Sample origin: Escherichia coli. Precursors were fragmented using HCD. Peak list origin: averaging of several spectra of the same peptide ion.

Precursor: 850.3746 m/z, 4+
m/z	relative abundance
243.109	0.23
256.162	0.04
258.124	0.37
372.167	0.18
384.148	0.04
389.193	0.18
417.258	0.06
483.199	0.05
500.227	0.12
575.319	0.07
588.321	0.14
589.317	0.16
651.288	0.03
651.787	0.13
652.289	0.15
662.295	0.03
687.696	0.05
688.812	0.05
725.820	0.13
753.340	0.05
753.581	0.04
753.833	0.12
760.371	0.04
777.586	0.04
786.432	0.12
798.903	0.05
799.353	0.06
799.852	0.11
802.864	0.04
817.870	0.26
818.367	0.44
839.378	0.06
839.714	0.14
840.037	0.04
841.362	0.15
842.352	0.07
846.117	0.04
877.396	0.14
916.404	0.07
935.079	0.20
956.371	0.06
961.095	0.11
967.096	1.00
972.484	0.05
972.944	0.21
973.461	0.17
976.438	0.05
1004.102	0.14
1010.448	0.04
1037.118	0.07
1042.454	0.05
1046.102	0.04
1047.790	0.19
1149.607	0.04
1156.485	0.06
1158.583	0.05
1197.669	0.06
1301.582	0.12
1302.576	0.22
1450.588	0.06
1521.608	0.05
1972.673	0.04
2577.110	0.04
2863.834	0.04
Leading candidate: AWNQPGNN[Deamidated]GQDRDPWGSSKPGGN[Deamidated]SEGN[Deamidated]GNKGGR
Assignment confidence: 70%
Other candidates: AWNQPGN[Deamidated]NGQDRDPWGSSKPGGN[Deamidated]SEGN[Deamidated]GNKGGR (prob. 15%); none of these (prob. 15%)
Same sequence; the site is what is uncertain.
Protein match: Modulator of FtsH protease HflK (hflK, P0ABC7)
Protein's organism: Escherichia coli
Ions assigned, taking the likeliest candidate:
  258.124 b2+
  372.167 b3+
  384.148 int. PGNN[Deamidated]
  417.258 y4+
  483.199 b4-NH3+
  500.227 b4+
  588.321 y6+
  651.787 y14++
  652.289 y14++ iso1
  760.371 y8+
  802.864 y17++
  839.378 y25+++
  839.714 y25+++ iso1
  840.037 y25+++ iso2
  846.117 p-NH3++++
  967.096 y29+++
  972.944 y20++
  973.461 y20++ iso1
  976.438 y10+
  1047.790 y31+++
  1302.576 y14+